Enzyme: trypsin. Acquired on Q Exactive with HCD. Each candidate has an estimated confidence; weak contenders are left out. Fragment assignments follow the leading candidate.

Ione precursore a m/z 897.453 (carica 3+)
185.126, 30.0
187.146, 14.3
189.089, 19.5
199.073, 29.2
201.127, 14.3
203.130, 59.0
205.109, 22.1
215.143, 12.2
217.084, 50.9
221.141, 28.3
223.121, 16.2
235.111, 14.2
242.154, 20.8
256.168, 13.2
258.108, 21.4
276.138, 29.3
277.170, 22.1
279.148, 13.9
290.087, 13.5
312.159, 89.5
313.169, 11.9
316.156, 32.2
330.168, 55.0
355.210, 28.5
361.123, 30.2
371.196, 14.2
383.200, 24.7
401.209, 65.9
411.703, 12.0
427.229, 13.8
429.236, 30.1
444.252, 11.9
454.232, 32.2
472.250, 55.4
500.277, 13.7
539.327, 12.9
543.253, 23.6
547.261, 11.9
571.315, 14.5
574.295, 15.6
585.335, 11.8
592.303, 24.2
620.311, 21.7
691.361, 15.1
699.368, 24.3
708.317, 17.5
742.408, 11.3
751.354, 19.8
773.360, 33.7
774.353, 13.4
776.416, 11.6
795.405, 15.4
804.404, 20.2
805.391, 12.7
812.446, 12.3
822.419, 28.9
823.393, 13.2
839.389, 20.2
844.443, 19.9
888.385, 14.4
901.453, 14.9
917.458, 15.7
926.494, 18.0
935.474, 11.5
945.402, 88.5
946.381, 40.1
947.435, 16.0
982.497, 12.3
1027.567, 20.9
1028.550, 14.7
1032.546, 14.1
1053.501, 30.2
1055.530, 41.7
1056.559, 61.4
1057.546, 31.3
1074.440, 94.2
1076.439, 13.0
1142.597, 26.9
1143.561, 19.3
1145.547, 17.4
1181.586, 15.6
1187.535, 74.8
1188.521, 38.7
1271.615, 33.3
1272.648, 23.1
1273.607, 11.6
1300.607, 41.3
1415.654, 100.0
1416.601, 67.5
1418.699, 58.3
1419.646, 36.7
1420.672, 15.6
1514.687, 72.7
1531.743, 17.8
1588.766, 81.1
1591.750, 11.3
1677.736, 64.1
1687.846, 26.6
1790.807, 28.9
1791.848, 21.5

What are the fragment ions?
189.089 a2, 199.073 b2-H2O, 217.084 b2, 256.168 internal-LAA, 312.159 b3-H2O, 316.156 internal-SEV, 330.168 b3, 383.200 b4-H2O, 401.209 b4, 429.236 internal-ISEV, 444.252 a5, 454.232 b5-H2O, 472.250 b5, 543.253 y4, 585.335 b6, 708.317 y12^2+, 839.389 y14^2+, 888.385 y7, 945.402 y8, 1053.501 y18^2+, 1074.440 y9, 1145.547 y20^2+, 1187.535 y10, 1300.607 y11, 1415.654 y12, 1514.687 y13, 1677.736 y14, 1790.807 y15

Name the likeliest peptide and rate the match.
{"DTLAAISEVLYVDLLEGDTEC(cam)HAR": "99%"}
Looks chimeric with: FQSSAVMALQEAC(cam)EAYLVGLFEDTNLC(cam)AIHAK/4 at m/z 897.44, with 276.138 b2, 355.210 y3, 620.311 b6, 699.368 y6, 751.354 b7, 812.446 y7, 926.494 y8, 935.474 b9, 1271.615 y11